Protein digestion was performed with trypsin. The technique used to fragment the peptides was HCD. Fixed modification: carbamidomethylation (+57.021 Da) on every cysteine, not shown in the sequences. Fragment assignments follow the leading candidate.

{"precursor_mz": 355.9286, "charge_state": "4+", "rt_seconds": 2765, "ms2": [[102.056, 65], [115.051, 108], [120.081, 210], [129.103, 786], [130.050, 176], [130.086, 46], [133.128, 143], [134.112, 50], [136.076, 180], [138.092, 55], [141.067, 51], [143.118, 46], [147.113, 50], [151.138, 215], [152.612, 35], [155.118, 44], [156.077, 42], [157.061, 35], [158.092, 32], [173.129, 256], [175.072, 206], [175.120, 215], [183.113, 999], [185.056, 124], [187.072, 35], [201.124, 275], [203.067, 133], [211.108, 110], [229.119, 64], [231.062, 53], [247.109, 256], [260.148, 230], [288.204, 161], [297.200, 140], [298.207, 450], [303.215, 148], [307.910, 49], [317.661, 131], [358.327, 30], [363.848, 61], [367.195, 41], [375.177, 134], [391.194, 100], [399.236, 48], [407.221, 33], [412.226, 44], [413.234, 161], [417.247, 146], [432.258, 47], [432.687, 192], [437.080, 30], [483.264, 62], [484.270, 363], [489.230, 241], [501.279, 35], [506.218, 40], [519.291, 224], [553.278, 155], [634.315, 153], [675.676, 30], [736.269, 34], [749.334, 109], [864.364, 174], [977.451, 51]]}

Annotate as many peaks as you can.
m/z 147.11: y1 +K
m/z 303.22: y2 +R
m/z 432.26: y3 +E
m/z 519.29: y4 +S
m/z 260.15: y4²⁺
m/z 634.32: y5 +D
m/z 317.66: y5²⁺
m/z 749.33: y6 +D
m/z 375.18: y6²⁺
m/z 864.36: y7 +D
m/z 432.69: y7²⁺
m/z 977.45: y8 +L
m/z 489.23: y8²⁺
m/z 553.28: y9²⁺ +K
m/z 203.07: b2 +DS
m/z 129.10: y1-H2O
m/z 130.09: y1-NH3
m/z 501.28: y4-H2O
m/z 185.06: b2-H2O
m/z 175.07: a2
m/z 102.06: imm. E

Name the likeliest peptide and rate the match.
DSIKLDDDSERK (confidence 99%)

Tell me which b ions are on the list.
b2.